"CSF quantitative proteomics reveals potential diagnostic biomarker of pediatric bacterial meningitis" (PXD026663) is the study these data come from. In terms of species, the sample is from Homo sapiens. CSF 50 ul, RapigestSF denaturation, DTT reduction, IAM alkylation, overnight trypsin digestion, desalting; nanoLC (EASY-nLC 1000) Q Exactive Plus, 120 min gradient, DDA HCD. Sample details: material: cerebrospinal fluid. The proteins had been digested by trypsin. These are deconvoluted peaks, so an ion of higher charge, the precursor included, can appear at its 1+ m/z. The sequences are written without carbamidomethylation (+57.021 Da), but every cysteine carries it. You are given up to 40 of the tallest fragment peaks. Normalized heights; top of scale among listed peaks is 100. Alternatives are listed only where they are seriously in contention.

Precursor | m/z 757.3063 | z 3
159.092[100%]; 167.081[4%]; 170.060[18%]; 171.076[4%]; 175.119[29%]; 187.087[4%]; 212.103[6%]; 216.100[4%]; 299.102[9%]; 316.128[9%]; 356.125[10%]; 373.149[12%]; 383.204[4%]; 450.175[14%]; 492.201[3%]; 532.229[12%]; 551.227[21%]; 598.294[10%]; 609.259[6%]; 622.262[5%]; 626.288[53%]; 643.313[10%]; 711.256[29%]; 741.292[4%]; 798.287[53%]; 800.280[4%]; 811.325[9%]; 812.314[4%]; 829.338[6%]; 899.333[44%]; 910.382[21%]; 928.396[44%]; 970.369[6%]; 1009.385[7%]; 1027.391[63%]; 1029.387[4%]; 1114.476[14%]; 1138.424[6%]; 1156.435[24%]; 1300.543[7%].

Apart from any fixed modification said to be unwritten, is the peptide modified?
Nope.

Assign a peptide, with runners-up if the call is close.
CPPHSYSVWEGATSCTCDR (confidence 99%)

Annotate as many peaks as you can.
159.092 [W immonium] | 175.119 [y1] | 316.128 [int(WE)] | 373.149 [int(WEG)] | 450.175 [y3] | 492.201 [b4] | 551.227 [y4] | 622.262 [b10^2] | 711.256 [y5] | 798.287 [y6] | 811.325 [b7-H2O] | 899.333 [y7] | 910.382 [b8-H2O] | 928.396 [b8] | 970.369 [y8] | 1009.385 [y9-H2O] | 1027.391 [y9] | 1114.476 [b9] | 1138.424 [y10-H2O] | 1156.435 [y10] | 1300.543 [b11]

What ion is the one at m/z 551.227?
Ion: y4. m/z: 551.227. Corresponds to the last 4 residues (TCDR), charge 1+.

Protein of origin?
Ephrin type-A receptor 4 (EPHA4, P54764), residues 293 to 311.

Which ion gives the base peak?
Peak at m/z 159.092, assigned W immonium: the immonium ion of tryptophan.

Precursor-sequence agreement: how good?
Calculated m/z: 757.3068; error: -0.7 ppm.